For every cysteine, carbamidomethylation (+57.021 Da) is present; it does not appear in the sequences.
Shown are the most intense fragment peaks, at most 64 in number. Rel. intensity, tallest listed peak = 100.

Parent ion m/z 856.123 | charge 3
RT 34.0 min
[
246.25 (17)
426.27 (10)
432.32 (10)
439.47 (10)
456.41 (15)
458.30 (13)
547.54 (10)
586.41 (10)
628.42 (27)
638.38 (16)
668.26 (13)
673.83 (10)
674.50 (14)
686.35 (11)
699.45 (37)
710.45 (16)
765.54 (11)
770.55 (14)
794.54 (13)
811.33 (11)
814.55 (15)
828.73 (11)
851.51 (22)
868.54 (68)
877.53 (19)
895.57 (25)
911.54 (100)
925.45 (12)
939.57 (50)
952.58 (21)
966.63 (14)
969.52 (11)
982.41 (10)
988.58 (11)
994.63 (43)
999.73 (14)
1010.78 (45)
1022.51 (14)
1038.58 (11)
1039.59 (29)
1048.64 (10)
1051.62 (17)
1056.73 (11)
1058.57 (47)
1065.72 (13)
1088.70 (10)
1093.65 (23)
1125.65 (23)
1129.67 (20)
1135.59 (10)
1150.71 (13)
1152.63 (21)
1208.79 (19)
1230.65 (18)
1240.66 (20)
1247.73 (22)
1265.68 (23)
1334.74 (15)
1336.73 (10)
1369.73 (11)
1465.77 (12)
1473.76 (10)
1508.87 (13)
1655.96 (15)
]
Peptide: VLRPGDGVTVVGDATAFPDAPVGEVK 99%
Modified residues: none; Formula: C114H184N30O37; Theoretical neutral mass: 2565.3439 Da; Bonds covered: 17 of 25
Peak assignments: 246.25 -> y2+, 432.32 -> y4+, 628.42 -> y6+, 699.45 -> y7+, 814.55 -> y8+, 911.54 -> y9+, 456.41 -> y9++, 1058.57 -> y10+, 1129.67 -> y11+, 1230.65 -> y12+, 1473.76 -> y15+, 1022.51 -> y21++, 638.38 -> b6+, 794.54 -> b8+, 895.57 -> b9+, 994.63 -> b10+, 1093.65 -> b11+, 547.54 -> b11++, 1150.71 -> b12+, 1265.68 -> b13+, 1336.73 -> b14+, 1508.87 -> b16+, 1655.96 -> b17+, 828.73 -> b17++, 1247.73 -> b13-H2O+, 710.45 -> b15-H2O++, 966.63 -> a10+, 1065.72 -> a11+

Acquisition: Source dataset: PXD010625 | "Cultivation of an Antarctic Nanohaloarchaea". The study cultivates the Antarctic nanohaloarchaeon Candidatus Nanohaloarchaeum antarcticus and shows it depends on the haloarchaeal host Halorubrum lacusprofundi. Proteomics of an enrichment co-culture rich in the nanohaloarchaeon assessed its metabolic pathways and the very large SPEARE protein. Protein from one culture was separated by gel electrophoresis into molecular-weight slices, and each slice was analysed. Conditions of this sample: run type: fraction series; organism: Candidatus Nanohaloarchaeum antarcticus with Halorubrum lacusprofundi (enrichment co-culture); material: cells (whole cell protein extract); extract: SDS-PAGE gel slice, in-gel trypsin digest; fraction: gel slice below 52 kDa. Enzyme used for proteolysis: trypsin. Measured on Orbitrap Fusion Lumos. Low-resolution MS/MS; allow 0.5 m/z on fragment masses.